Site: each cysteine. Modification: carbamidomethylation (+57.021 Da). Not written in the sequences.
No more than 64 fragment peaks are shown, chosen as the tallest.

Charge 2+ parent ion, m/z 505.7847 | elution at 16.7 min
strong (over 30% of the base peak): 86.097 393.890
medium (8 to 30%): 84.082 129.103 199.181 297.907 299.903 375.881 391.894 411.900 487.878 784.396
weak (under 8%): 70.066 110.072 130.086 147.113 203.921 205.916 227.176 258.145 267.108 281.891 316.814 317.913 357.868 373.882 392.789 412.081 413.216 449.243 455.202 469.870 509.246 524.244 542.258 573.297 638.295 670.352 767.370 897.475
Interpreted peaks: y1 +K = 147.113 | y3 +HE = 413.216 | y4 +E = 542.258 | y5 +K = 670.352 | y6 +N = 784.396 | y7 +L = 897.475 | y7 2+ = 449.243 | b2 +LL = 227.176 | y1-H2O = 129.103 | y1-NH3 = 130.086 | y2-H2O = 258.145 | y4-H2O = 524.244 | y6-NH3 = 767.370 | a2 = 199.181 | int. NKEH = 509.246 | imm K-NH3 = 84.082 | imm L/I = 86.097 | imm H = 110.072
Top candidate: LLNKEHEK (99%)
Modified residues: none
Error: -0.8 ppm
Intensity explained: 37%
Bond coverage: 6 of 7
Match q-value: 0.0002
Observed mass: 1009.555 Da

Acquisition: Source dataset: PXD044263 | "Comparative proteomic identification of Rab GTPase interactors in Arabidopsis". Origin (species): Arabidopsis thaliana. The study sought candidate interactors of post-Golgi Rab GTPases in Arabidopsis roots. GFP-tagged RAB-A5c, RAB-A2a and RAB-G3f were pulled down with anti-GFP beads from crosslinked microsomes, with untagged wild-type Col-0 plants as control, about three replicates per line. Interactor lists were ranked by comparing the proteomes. Conditions of this sample: strain: Col-0; material: roots; treatment: naphthyl acetic acid; dose: 5 µM; time: 3 days after treatment (17 days growth); medium: 0.3x Murashige and Skoog, 1% sucrose, liquid; extract: anti-GFP co-immunoprecipitation of crosslinked microsomes. Digestion of the proteins employed trypsin. Acquired on Q Exactive.